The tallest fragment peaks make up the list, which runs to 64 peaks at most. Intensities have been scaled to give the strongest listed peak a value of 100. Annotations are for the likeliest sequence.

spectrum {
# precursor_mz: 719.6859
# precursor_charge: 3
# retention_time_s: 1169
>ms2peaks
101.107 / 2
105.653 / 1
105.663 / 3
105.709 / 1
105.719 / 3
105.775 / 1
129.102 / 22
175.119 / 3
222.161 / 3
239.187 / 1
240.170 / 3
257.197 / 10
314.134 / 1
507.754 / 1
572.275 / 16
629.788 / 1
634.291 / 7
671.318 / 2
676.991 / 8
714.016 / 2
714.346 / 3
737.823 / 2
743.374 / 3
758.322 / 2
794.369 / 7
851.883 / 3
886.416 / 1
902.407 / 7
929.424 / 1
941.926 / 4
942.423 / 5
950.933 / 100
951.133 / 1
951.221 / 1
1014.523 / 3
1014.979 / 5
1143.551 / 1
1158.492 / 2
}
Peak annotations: 175.119: y1, 743.374: y5, 629.788: y9++, 737.823: y11++, 794.369: y12++, 851.883: y13++, 902.407: y14++, 950.933: y15++, 634.291: y15+++, 1014.979: y16++, 676.991: y16+++, 257.197: b2, 129.102: b2++, 507.754: b9++, 1143.551: b10, 572.275: b10++, 941.926: y15-H2O++, 942.423: y15-NH3++, 239.187: b2-H2O, 240.170: b2-NH3, 101.107: a1, 714.016: prec-NH3+++, 314.134: internal PTD, 714.346: prec-NH3+++ M+1
Potential peptides: {"KKPTDLSEDERDYYLER": 0.99}
Matched intensity: 89%
Backbone bonds with an ion: 11 of 16
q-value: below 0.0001
Measured neutral mass: 2156.036 Da

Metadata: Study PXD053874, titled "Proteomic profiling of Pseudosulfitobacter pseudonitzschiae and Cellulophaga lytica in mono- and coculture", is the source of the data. The study covers Cellulophaga lytica and Pseudosulfitobacter pseudonitzschiae. Recorded for this sample: material: cells from agar colonies; medium: RMAR agar (1.2% agar). The protein sample was treated with trypsin for digestion. Peptides were fragmented with HCD and the spectra were recorded on Orbitrap Exploris 480.